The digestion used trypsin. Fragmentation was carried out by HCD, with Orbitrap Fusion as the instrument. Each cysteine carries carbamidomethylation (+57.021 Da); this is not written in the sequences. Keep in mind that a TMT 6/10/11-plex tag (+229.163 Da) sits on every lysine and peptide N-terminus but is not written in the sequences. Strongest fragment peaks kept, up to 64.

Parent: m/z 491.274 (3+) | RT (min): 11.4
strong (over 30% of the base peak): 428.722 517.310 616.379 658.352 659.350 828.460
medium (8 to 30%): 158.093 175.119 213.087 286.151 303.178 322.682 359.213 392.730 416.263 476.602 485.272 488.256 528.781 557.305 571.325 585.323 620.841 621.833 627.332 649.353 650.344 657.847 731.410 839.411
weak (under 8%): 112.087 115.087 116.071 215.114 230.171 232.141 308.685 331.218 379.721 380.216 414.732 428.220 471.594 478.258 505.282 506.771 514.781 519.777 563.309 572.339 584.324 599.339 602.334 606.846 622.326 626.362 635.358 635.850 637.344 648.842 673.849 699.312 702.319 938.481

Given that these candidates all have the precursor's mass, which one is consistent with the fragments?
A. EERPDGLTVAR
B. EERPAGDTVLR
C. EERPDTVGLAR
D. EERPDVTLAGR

D, which is EERPDVTLAGR. Matched b and y ions: 11 for A, 9 for B, 13 for C and 19 for D.

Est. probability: 99%
Explained peaks:
mz,ion
112.087,immonium R-NH3
158.093,y1-NH3
175.119,y1
213.087,int(PD)
215.114,y2-NH3
230.171,whole tag
232.141,y2
286.151,y3-NH3
303.178,y3
322.682,b3^2+
331.218,a1
359.213,b1
414.732,y8^2+
416.263,y4
428.722,b5^2+
478.258,b6^2+
485.272,p-H2O^3+
488.256,b2
517.310,y5
519.777,b7-H2O^2+
528.781,b7^2+
557.305,y10^2+
585.323,b8^2+
616.379,y6
620.841,b9^2+
627.332,b3-NH3
649.353,b10^2+
731.410,y7
828.460,y8
839.411,b5-NH3
938.481,b6-NH3